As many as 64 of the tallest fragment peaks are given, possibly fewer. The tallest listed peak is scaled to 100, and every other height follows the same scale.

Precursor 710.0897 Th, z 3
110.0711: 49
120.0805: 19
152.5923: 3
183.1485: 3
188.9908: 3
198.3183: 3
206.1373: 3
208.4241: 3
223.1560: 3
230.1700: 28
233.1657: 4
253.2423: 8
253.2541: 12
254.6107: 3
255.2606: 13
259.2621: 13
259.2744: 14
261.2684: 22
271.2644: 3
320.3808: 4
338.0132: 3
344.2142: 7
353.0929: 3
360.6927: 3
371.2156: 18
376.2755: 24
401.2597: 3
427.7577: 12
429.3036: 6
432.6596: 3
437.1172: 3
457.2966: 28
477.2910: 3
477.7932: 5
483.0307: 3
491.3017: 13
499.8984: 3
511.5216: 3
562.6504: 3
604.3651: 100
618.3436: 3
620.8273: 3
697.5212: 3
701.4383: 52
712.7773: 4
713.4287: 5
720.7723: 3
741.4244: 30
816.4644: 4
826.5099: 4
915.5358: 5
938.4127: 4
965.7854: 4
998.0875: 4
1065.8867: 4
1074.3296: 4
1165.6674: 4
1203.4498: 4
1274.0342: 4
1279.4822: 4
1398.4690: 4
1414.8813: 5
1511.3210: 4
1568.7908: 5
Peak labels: {"110.07": "Imm-H", "120.08": "Imm-F", "230.17": "intact tag", "344.21": "b1", "371.22": "b4^2", "376.28": "y1", "427.76": "b5^2", "429.30": "a2", "457.30": "b2", "477.29": "b6^2", "491.30": "y2", "604.37": "b3", "701.44": "y4", "713.43": "a4", "741.42": "b4", "816.46": "y5", "915.54": "y6"}
Call: [+229.1629]-NIFHLVFIVDPLDK[+229.1629] - 99%
Modified residues: a TMT 6/10/11-plex tag on the N-terminus and a TMT 6/10/11-plex tag on K14; Calculated monoisotopic mass: 2127.2498 Da; Precursor error: -1.2 ppm; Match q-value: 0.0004; Order taken from the database: F7-I8, P11-L12

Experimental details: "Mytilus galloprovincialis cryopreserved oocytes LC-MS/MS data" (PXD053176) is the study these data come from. The origin of the sample is Mytilus galloprovincialis. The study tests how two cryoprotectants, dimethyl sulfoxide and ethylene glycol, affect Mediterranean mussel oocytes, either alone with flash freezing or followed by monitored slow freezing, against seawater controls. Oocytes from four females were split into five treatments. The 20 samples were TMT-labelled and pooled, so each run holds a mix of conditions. Sample details: material: oocytes; multiplexed conditions: seawater control, DMSO 1.5 M, ethylene glycol 1.5 M, each cryoprotectant with flash freezing or monitored slow freezing; fraction: 8. The peptides come from proteins digested with trypsin. The experiment used LTQ Orbitrap Elite as its mass spectrometer.